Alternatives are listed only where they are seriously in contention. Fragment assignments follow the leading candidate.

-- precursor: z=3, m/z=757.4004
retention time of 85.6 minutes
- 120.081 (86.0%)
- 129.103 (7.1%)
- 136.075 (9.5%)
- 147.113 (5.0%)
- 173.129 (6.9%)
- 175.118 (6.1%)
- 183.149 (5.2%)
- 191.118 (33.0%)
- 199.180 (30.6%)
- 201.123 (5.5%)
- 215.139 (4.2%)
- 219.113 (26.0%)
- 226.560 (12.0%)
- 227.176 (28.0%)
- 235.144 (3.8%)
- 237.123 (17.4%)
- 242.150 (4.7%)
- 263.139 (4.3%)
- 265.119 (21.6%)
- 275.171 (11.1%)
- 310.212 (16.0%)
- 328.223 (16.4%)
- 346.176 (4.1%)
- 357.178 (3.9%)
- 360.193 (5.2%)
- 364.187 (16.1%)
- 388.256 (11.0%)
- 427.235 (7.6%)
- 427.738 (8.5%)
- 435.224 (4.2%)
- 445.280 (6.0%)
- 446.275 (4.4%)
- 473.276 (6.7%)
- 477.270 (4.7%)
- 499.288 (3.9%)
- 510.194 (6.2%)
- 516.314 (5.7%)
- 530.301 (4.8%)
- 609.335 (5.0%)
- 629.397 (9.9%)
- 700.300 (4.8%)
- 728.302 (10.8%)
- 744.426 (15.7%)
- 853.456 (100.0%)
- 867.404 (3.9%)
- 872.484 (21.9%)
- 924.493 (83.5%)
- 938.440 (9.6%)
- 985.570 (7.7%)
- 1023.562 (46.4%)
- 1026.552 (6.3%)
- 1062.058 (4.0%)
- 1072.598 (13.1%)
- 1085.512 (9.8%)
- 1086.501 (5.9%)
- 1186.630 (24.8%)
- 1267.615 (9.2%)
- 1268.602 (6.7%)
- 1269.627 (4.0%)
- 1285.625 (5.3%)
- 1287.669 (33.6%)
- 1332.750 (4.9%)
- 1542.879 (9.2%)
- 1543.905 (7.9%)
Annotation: 120.081 (F immonium); 129.103 (y1-H2O); 147.113 (y1); 191.118 (a2); 201.123 (y2-NH3); 219.113 (b2); 242.150 (internal LGA); 275.171 (y3); 357.178 (internal IQD); 388.256 (y4); 427.738 (y8-H2O++); 499.288 (y5-NH3); 516.314 (y5); 629.397 (y6); 700.300 (a7); 728.302 (b7); 744.426 (y7); 872.484 (y8); 938.440 (b9); 985.570 (y9); 1026.552 (y19++); 1062.058 (y20++); 1072.598 (y10); 1085.512 (b10); 1267.615 (b12-H2O); 1285.625 (b12); 1332.750 (y12); 1542.879 (y14)
Match: FAEEGGHPIFLSIQDIQLGAK
Confidence in the match: 99%
Modified residues: none
Theoretical neutral mass: 2269.1743 Da
Explained intensity: 38%
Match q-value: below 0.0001
Organism: Fervidobacterium pennivorans
Cleavage: one end was not made by the enzyme
Stretches of unproven order: E3-H7, P8-I9, G19-A20

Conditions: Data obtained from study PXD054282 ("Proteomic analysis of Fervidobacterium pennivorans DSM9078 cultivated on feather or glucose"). Sampled organism(s): Fervidobacterium pennivorans DSM 9078. Experimental condition: strain: DSM 9078; genome: CP003260. The peptides result from digestion with trypsin. Instrument: Orbitrap Exploris 480.